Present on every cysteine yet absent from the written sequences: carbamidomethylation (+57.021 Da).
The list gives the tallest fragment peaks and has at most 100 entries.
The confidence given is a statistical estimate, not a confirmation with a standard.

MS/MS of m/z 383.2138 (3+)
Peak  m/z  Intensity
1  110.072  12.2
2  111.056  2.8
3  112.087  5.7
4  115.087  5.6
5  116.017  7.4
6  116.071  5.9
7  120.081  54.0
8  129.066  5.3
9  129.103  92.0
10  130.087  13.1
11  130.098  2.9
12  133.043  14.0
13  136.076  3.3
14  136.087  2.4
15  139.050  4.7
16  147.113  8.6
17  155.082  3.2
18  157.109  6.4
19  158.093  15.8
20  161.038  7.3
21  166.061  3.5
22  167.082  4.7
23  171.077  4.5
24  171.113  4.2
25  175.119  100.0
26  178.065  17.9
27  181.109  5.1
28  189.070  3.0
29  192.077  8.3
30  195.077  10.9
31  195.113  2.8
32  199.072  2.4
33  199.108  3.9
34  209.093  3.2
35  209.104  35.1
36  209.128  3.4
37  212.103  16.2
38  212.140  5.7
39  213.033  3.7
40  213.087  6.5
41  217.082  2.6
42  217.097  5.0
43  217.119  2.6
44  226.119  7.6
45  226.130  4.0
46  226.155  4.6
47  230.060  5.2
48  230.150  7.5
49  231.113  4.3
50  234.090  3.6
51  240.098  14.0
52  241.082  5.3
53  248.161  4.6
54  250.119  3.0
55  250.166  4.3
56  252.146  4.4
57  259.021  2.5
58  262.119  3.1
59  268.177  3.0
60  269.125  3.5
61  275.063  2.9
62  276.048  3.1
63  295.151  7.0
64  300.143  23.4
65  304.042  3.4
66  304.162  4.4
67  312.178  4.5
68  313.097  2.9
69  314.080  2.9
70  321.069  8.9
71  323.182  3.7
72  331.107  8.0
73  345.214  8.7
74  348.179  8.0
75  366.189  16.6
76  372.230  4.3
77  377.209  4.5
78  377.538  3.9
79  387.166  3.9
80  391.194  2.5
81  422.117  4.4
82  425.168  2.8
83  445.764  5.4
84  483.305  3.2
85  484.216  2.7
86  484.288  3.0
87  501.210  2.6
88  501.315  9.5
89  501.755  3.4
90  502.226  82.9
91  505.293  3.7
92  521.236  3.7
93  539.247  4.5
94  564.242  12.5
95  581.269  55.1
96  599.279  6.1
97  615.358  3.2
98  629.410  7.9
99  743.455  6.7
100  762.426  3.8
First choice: QEFNKRPTK (confident)
PTMs: none; Source protein: Putative adenosylhomocysteinase 3 (Ahcyl2, Q68FL4); Protein positions: 132-140; Organism: Mus musculus
Identified fragments: imm R-NH3 at 112.087 | y2-NH3++ at 116.071 | imm F at 120.081 | y1-H2O at 129.103 | y1-NH3 at 130.087 | y1 at 147.113 | y2-H2O at 230.150 | b2-H2O at 240.098 | b2-NH3 at 241.082 | y2 at 248.161 | y3 at 345.214 | y6++ at 372.230 | parent-H2O+++ at 377.209 | parent-NH3+++ at 377.538 | b3-H2O at 387.166 | y7++ at 445.764 | y4-H2O at 483.305 | y4-NH3 at 484.288 | b4-H2O at 501.210 | y4 at 501.315 | y5 at 629.410 | y6 at 743.455

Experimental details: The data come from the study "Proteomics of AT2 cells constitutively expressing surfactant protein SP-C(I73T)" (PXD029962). Species: Mus musculus. AT2 cells isolated, proteins extracted by MPLEx, reduced, alkylated, trypsin digested, C18 desalted; nanoLC (70 cm C18) on Q Exactive HF-X, data-dependent HCD, label-free. Experimental condition: strain: C57BL/6J; material: isolated lung alveolar type 2 cells; genotype: Sftpc I73T knock-in with Emc3 deletion in AT2 cells (I73T/CreERT;Emc3 flox/flox). For digestion, trypsin was used. The fragments were produced by HCD.